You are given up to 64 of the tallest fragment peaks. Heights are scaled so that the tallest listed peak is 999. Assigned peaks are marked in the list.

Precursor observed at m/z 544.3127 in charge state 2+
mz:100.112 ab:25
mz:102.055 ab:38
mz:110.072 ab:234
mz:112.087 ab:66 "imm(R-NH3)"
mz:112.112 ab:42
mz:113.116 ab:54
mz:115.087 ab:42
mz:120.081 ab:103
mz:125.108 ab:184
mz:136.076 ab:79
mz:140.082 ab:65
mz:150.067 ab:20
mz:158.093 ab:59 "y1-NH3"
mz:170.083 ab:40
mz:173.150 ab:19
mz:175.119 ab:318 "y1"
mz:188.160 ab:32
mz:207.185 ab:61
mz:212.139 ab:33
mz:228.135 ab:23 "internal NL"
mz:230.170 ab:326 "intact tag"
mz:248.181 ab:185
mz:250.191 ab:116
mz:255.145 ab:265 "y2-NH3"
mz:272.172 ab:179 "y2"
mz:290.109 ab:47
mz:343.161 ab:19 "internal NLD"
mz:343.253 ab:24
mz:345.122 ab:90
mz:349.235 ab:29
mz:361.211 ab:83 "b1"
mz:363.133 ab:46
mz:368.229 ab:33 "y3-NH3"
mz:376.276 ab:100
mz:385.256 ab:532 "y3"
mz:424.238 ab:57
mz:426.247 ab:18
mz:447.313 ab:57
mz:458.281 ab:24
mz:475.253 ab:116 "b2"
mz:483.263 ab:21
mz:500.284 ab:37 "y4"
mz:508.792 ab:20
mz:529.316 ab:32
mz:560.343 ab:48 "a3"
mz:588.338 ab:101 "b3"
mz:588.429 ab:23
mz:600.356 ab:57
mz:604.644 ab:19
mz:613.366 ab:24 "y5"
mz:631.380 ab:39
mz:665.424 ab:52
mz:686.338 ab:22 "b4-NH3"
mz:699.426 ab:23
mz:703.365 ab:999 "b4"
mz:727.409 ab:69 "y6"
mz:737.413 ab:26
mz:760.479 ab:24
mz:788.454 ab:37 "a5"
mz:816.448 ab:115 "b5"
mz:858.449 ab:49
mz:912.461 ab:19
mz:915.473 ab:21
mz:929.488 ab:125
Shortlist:
* [TMT6plex]-MNLDIPR - firm
Molecular formula: C44[13C]4H83N12[15N]O13S
Calculated mass: 1086.6059 Da
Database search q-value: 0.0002
Protein match: Alcohol dehydrogenase (adh, Q99W07)
Position in protein: 267-273
Species: Staphylococcus aureus
Residues the ladder does not order: none

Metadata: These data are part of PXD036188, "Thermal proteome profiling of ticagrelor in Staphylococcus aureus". Taxon: Staphylococcus aureus. Peptides were generated by digestion with trypsin. Instrument of acquisition: Q Exactive.